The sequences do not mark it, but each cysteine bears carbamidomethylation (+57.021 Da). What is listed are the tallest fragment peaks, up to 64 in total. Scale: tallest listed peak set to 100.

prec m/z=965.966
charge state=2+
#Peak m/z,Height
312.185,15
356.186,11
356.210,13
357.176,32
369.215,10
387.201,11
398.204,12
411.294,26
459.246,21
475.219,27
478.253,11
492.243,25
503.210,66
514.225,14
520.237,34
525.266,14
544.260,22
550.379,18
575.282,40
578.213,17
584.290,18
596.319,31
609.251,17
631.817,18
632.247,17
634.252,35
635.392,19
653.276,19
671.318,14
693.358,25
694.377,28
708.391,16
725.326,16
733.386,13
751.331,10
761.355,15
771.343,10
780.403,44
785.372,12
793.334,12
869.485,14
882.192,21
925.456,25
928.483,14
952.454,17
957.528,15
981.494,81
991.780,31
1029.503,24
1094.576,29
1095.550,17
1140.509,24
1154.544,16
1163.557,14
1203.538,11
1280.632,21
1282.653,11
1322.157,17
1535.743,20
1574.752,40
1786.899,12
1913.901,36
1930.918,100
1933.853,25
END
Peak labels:
b(3): 357.176
internal-WLS: 387.201
b(4)-17: 503.210
b(4): 520.237
y(6): 596.319
y(12)-18^2+: 631.817
b(5)-17: 634.252
y(7): 693.358
y(8): 780.403
y(10): 981.494
y(11): 1094.576
y(12): 1280.632
y(14): 1574.752
prec: 1930.918
Suggested sequence: QDLYMWLSNSPHGPSAK - fairly confident, 90%
Mods: none | Elemental formula: C86H127N23O26S | Calculated monoisotopic mass: 1929.9043 Da | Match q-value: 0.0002 | Protein match: Ribosome biogenesis protein BRX1 homolog (BRIX1, Q8TDN6) | Organism: Homo sapiens | Precursor neutral mass: 1929.917 Da

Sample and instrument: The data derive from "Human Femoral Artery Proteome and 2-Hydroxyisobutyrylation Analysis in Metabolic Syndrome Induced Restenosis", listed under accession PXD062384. This one is from Homo sapiens. Cleaved with trypsin. For these measurements the instrument was timsTOF Pro. Processing: isotope clusters collapsed and converted to charge 1; other peaks left as measured.